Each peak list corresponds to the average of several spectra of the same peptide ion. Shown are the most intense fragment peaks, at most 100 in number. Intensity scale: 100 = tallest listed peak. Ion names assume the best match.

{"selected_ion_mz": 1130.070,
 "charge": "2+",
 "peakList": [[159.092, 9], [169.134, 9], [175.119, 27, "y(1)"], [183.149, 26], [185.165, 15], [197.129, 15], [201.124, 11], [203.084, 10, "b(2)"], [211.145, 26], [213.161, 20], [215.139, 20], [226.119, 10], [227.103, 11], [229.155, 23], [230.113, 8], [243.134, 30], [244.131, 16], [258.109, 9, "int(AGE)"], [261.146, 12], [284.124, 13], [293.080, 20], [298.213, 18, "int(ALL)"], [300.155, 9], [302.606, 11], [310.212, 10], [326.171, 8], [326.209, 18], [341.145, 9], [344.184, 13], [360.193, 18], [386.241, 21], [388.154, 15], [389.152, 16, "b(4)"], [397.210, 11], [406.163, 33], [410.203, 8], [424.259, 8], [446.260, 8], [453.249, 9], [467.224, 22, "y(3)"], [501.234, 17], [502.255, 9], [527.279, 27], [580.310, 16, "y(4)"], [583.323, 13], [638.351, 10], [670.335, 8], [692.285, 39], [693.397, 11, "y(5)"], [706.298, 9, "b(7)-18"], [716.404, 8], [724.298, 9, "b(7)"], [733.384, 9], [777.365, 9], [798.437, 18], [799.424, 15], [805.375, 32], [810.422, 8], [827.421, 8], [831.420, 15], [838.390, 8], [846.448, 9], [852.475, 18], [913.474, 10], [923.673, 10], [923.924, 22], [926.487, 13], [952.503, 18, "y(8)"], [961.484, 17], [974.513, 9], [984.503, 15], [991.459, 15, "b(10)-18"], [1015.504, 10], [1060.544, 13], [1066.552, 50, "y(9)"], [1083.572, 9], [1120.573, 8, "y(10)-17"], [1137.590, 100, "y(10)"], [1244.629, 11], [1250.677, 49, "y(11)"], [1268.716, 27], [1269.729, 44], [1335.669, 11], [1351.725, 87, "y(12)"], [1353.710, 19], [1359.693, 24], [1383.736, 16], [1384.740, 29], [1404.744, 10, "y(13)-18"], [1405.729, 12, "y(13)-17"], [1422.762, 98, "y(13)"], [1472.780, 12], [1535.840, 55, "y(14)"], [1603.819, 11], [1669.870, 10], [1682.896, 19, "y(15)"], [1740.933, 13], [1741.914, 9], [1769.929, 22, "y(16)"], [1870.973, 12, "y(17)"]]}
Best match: MAGETSFLATLANTSALLYER
Probability: 99%
Formula: C99H159N25O33S
Theoretical neutral mass: 2258.1253 Da
Intensity explained: 38%
Bond coverage: 15 of 20
Order taken from the database: M1-A2, G3-E4, T14-A16, Y19-E20

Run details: Sample organism: Escherichia coli. Fragmentation technique: HCD.